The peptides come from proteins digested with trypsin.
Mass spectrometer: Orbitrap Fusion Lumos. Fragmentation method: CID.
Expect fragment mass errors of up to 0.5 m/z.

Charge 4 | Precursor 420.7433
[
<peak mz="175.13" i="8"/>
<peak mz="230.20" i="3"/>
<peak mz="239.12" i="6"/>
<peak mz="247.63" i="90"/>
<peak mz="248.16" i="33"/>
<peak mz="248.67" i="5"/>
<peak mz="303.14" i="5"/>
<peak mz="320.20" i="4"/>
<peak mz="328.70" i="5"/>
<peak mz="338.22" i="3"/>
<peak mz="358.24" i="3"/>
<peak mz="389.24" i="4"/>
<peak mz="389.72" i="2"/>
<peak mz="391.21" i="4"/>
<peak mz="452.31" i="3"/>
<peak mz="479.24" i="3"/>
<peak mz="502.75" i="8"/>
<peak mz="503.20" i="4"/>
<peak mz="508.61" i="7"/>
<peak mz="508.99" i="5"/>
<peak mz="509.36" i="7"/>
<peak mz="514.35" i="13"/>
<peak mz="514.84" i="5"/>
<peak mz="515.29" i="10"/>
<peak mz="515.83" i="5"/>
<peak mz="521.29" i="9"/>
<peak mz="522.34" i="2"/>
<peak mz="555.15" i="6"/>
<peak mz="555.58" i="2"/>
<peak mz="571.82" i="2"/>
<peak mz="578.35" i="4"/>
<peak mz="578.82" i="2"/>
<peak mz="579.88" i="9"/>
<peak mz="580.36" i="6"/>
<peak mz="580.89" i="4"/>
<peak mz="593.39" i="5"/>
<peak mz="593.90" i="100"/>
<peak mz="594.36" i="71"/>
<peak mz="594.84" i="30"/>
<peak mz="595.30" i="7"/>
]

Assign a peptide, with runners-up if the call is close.
[TMT6plex]-QYLLRPGEYRR, 98%

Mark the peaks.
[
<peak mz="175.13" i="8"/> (y1)
<peak mz="230.20" i="3"/> (?)
<peak mz="239.12" i="6"/> (?)
<peak mz="247.63" i="90"/> (y3^2+)
<peak mz="248.16" i="33"/> (?)
<peak mz="248.67" i="5"/> (?)
<peak mz="303.14" i="5"/> (?)
<peak mz="320.20" i="4"/> (?)
<peak mz="328.70" i="5"/> (?)
<peak mz="338.22" i="3"/> (?)
<peak mz="358.24" i="3"/> (b1)
<peak mz="389.24" i="4"/> (y6^2+)
<peak mz="389.72" i="2"/> (?)
<peak mz="391.21" i="4"/> (?)
<peak mz="452.31" i="3"/> (?)
<peak mz="479.24" i="3"/> (?)
<peak mz="502.75" i="8"/> (?)
<peak mz="503.20" i="4"/> (?)
<peak mz="508.61" i="7"/> (?)
<peak mz="508.99" i="5"/> (?)
<peak mz="509.36" i="7"/> (?)
<peak mz="514.35" i="13"/> (?)
<peak mz="514.84" i="5"/> (?)
<peak mz="515.29" i="10"/> (?)
<peak mz="515.83" i="5"/> (?)
<peak mz="521.29" i="9"/> (b2)
<peak mz="522.34" i="2"/> (b2 isotope)
<peak mz="555.15" i="6"/> (?)
<peak mz="555.58" i="2"/> (?)
<peak mz="571.82" i="2"/> (?)
<peak mz="578.35" i="4"/> (?)
<peak mz="578.82" i="2"/> (?)
<peak mz="579.88" i="9"/> (?)
<peak mz="580.36" i="6"/> (y9^2+)
<peak mz="580.89" i="4"/> (?)
<peak mz="593.39" i="5"/> (?)
<peak mz="593.90" i="100"/> (b8^2+)
<peak mz="594.36" i="71"/> (?)
<peak mz="594.84" i="30"/> (?)
<peak mz="595.30" i="7"/> (?)
]

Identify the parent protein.
Gamma-crystallin B (CRYGB, P07316, Homo sapiens), residues 144 to 154; number of other genes with the same peptide: 3.

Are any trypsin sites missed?
Missed cleavages: 1; C-terminal to R10.

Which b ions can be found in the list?
b1, b2 and b8.